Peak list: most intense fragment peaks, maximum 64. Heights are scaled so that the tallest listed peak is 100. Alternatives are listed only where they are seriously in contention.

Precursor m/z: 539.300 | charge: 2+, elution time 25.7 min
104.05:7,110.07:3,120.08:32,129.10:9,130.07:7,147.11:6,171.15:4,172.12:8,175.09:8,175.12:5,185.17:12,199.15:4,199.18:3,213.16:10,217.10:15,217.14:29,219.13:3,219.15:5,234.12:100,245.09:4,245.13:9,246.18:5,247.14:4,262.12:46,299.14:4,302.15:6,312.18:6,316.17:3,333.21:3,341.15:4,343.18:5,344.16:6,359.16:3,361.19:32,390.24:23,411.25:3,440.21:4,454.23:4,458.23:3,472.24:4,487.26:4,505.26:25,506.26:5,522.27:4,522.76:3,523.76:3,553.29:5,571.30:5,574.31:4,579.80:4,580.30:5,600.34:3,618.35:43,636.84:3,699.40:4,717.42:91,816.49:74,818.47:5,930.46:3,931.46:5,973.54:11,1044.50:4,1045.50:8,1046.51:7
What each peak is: y1 = 147.11, y2 = 246.18, y3 = 333.21, y4 = 390.24, y5 = 505.26, y6 = 618.35, y7 = 717.42, y8 = 816.49, b2 = 262.12, b3 = 361.19, y1-H2O = 129.10, y6-H2O = 600.34, y7-H2O = 699.40, b2-NH3 = 245.09, b3-H2O = 343.18, b3-NH3 = 344.16, a2 = 234.12, internal-VV-CO = 171.15, internal-VI-CO = 185.17, internal-VV = 199.15, internal-VI = 213.16, internal-FV-CO = 219.15, internal-FV = 247.14, internal-DGSV = 359.16, Imm-F = 120.08
Shortlist:
1) NFVVIDGSVK [0.99]
Modifications: none; Chemical formula: C49H80N12O15; Bonds covered: 8 of 9; From protein: Large ribosomal subunit protein eL14 (rpl14e, Q6LZK2); Location: 31-40; Protein's organism: Methanococcus maripaludis; Precursor neutral mass: 1076.585 Da; Order taken from the database: N1-F2

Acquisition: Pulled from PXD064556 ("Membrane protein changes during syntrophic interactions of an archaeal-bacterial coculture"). Species listed for the study: Nitratidesulfovibrio vulgaris str. Hildenborough and Methanococcus maripaludis S2. Sample details: treatment: monoculture; material: whole cells; medium: CCMA medium, anaerobic, 37 °C; time: stationary phase. Proteins were proteolysed with trypsin. Which instrument and fragmentation? Orbitrap Exploris 480 and HCD.